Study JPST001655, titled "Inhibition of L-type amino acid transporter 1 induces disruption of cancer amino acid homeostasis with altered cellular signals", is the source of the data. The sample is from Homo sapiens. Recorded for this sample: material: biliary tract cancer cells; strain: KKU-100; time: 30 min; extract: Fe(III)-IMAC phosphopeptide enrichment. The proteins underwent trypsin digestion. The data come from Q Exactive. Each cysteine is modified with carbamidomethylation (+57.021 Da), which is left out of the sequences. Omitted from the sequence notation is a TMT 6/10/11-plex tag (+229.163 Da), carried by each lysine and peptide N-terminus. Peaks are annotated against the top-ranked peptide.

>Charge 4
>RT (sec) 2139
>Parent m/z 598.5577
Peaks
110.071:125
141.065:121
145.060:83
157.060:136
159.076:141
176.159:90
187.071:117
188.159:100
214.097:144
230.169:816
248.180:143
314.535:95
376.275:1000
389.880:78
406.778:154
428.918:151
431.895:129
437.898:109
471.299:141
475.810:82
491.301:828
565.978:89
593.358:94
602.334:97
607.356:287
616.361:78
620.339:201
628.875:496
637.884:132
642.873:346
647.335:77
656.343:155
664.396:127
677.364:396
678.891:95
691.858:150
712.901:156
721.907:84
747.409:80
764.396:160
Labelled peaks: 376.275: y1 +K, 491.301: y2 +D, 620.339: y3 +E, 677.364: y4 +G, 764.396: y5 +S, 389.880: b6(3+), 656.343: b8(2+) +SG, 437.898: b8(3+), 691.858: b9(2+) +A, 602.334: y3-18, 406.778: b3-98(2+), 471.299: b4-98(2+), 607.356: b8-98(2+), 647.335: b8-18(2+), 642.873: b9-98(2+), 721.907: b11-98(2+), 141.065: internal AS-18, 145.060: internal GS, 159.076: internal AS, 187.071: internal GE, 230.169: cleaved tag
Peptide: RKS(ph)EAGSGAASSSGEDK (almost certain)
Elemental formula: C86[13C]12H167N25[15N]3O38P
Mass error: -1.3 ppm
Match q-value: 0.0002
Precursor neutral mass: 2390.202 Da
Stretches of unproven order: R1-G6, S7-G8, A10-S12